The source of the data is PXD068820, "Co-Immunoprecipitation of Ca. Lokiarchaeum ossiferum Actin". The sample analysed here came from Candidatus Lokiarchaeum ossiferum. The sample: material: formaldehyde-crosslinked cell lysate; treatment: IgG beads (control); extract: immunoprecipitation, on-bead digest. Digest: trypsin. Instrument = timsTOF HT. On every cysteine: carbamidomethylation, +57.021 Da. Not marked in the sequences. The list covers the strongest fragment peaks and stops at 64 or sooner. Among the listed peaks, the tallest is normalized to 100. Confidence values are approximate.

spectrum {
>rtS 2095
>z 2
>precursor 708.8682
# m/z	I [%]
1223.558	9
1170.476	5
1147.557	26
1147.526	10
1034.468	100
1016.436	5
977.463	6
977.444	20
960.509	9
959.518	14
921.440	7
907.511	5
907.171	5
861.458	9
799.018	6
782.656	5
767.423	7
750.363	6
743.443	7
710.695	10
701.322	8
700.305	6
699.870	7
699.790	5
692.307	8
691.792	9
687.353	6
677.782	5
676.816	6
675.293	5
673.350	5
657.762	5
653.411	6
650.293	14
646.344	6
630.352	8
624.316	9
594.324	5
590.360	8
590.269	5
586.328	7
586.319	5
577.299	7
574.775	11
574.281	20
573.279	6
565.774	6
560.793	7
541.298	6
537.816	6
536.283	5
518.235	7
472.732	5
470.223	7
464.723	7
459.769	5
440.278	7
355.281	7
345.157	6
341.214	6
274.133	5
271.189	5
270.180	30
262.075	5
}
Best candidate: VAVIGGGNVAMDSAR
ID confidence: fairly confident
Modified residues: none
Calculated mass: 1415.7191 Da
Precursor error: +1.9 ppm
Explained intensity: 37%
Bonds covered: 4 of 14
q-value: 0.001
Protein: Sulfide dehydrogenase subunit alpha (NEF87_003529, A0ABY6HUQ2)
Location: 290-304
Neutral mass: 1415.722 Da
Stretches of unproven order: V1-V3, G6-V9, A10-R15
Explained peaks: 650.293 (y6), 977.444 (y10), 1034.468 (y11 +G), 1147.557 (y12 +I), 574.281 (y12(2+)), 270.180 (b3 +VAV), 565.774 (y12-NH3(2+)), 699.870 (prec-H2O(2+))